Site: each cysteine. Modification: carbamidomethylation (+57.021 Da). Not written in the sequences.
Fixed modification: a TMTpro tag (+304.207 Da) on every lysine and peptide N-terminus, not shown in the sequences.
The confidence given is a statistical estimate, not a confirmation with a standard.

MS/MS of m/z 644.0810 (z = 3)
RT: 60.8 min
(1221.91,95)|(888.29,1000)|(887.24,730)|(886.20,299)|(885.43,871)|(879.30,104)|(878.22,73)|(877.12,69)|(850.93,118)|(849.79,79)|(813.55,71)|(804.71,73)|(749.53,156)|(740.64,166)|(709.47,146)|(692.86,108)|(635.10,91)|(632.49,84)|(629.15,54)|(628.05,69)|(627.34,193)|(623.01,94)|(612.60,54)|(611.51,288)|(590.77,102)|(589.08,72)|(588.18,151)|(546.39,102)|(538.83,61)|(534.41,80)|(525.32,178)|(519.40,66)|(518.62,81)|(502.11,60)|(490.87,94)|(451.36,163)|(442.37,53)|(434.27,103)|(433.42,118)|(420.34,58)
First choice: QIYPQLKK
Assignment confidence: confident, 99%
Mods: only the fixed ones
Elemental formula: C72[13C]21H155N15[15N]6O21
Monoisotopic mass: 1929.2233 Da
Explained intensity: 21%
Backbone bonds with an ion: 5 of 7
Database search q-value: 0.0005
Protein's organism: Homo sapiens
Annotation:
m/z 451.36: y1
m/z 442.37: y2++
m/z 1221.91: y5
m/z 611.51: y5++
m/z 692.86: y6++
m/z 749.53: y7++
m/z 546.39: b2
m/z 709.47: b3
m/z 740.64: b7++
m/z 433.42: b1 or y1-H2O

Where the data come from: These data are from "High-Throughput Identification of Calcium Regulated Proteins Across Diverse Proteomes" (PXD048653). Sample: Homo sapiens. Proteome integral solubility alteration (PISA) thermal stability assays were used to find proteins whose thermostability changes with calcium, across human cell lysate, yeast lysate and mouse mitochondria. In these runs, HEK293T lysates treated with EGTA, calcium, magnesium or calcium plus magnesium were heated over a 42-62 °C gradient, and the soluble fractions were TMTpro-multiplexed and fractionated. Sample conditions: strain: HEK293T; material: cell lysate, soluble fraction after heating; treatment: thermal gradient 42-62 °C (PISA); fraction: 3. Proteolysis was carried out with trypsin. The instrument was Orbitrap Eclipse, and the fragmentation method was CID. Fragment masses are of low resolution, good to about 0.5 m/z.